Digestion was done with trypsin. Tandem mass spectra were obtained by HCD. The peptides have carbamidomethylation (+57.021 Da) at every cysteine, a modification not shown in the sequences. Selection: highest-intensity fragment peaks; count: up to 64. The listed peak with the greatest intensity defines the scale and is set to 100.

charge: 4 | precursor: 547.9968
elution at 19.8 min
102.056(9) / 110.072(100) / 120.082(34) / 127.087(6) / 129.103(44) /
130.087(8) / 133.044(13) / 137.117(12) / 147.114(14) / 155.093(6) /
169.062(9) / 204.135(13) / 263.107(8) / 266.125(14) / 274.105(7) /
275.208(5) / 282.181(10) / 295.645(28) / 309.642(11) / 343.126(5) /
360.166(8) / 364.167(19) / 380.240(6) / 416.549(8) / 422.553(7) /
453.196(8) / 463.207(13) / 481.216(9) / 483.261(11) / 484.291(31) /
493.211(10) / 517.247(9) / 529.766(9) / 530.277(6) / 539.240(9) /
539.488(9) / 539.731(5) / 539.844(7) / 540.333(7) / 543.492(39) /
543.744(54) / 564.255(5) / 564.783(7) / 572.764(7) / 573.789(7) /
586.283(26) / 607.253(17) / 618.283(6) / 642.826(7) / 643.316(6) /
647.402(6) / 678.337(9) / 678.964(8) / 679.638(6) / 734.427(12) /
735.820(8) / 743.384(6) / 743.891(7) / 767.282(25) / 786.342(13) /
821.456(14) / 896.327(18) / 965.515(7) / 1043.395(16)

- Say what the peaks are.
  147.114 -> y1, 204.135 -> y2, 364.167 -> y3, 493.211 -> y4, 607.253 -> y5, 767.282 -> y6, 896.327 -> y7, 1043.395 -> y8, 735.820 -> y12^2+, 786.342 -> y13^2+, 266.125 -> b2, 481.216 -> b4, 618.283 -> b5, 309.642 -> b5^2+, 360.166 -> b6^2+, 453.196 -> b8^2+, 517.247 -> b9^2+, 573.789 -> b10^2+, 129.103 -> y1-H2O, 130.087 -> y1-NH3, 463.207 -> b4-H2O, 564.783 -> b10-H2O^2+, 543.492 -> prec-H2O^4+, 543.744 -> prec-NH3^4+, 102.056 -> immonium E, 110.072 -> immonium H, 120.082 -> immonium F, 133.044 -> immonium C(cam)

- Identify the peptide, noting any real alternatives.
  {"HQNTHTGEKLFECNECGK": 0.99}

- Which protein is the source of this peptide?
  Zinc finger protein OZF (ZNF146, Q15072), residues 62 to 79.